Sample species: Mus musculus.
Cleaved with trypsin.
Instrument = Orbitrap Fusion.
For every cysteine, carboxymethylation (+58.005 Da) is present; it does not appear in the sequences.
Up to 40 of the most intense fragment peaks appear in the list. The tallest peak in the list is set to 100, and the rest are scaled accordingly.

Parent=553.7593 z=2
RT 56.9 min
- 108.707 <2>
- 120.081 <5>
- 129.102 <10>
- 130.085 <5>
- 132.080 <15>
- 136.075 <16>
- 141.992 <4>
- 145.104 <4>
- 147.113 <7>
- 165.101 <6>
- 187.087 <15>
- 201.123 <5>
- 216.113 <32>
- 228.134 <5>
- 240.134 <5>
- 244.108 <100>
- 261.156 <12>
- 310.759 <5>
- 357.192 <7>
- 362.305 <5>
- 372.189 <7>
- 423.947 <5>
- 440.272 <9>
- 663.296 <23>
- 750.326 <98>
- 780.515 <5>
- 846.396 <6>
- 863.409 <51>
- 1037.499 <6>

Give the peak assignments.
147.113 y_1 +K | 261.156 y_2 +N | 663.296 y_6 | 750.326 y_7 +S | 863.409 y_8 +I | 244.108 b_2 +GW | 357.192 b_3 +I | 129.102 y_1-H2O | 130.085 y_1-NH3 | 372.189 y_3-H2O | 216.113 a_2 | 201.123 int(IS)

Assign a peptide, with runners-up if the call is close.
GWISGSEENK 0.99

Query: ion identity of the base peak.
m/z 244.108 represents b_2, namely the first 2 residues (GW), charge 1+.